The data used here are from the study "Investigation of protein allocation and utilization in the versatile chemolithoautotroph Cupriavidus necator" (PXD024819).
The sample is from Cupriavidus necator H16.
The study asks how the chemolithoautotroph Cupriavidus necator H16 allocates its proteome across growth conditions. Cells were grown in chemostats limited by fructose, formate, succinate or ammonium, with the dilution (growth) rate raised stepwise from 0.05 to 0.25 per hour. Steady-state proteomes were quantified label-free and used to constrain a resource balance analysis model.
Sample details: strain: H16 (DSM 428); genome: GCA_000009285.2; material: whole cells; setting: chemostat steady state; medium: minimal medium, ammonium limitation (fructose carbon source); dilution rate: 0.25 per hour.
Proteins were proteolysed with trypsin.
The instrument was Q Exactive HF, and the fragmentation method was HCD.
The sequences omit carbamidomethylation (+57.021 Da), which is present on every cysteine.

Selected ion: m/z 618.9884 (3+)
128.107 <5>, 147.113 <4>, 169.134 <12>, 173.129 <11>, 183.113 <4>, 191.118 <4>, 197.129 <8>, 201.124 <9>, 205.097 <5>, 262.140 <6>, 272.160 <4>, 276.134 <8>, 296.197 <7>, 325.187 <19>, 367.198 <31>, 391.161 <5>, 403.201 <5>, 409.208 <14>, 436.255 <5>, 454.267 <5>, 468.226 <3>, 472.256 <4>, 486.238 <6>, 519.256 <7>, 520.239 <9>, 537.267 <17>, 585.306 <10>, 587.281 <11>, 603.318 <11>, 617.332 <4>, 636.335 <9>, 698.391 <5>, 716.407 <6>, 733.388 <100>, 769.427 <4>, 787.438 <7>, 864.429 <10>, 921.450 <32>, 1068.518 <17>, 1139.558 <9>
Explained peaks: 147.113 is y1; 262.140 is y2; 409.208 is y3; 537.267 is y4; 636.335 is y5; 733.388 is y6; 367.198 is y6²⁺; 864.429 is y7; 921.450 is y8; 1068.518 is y9; 1139.558 is y10; 201.124 is b2; 603.318 is b6; 716.407 is b7; 787.438 is b8; 519.256 is y4-H2O; 520.239 is y4-NH3; 183.113 is b2-H2O; 296.197 is b3-H2O; 585.306 is b6-H2O; 698.391 is b7-H2O; 769.427 is b8-H2O; 173.129 is a2; 169.134 is int. PV-CO; 197.129 is int. PV; 205.097 is int. FG; 272.160 is int. SAI; 276.134 is int. QF; 325.187 is int. PVQ; 391.161 is int. QFD; 403.201 is int. LMSA; 472.256 is int. PVQF; 587.281 is int. PVQFD
First choice: VTLMSAIAFGMPVQFDK
Estimated confidence: almost certain, 99%
Modifications: none; Formula: C85H135N19O23S2; Error: +0.8 ppm; Intensity explained: 93%; Bond coverage: 12 of 16; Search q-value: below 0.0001; Protein match: Homoserine dehydrogenase (thrA, Q0K9F8); Neutral mass: 1853.943 Da; Residues the ladder does not order: V1-T2, L3-A6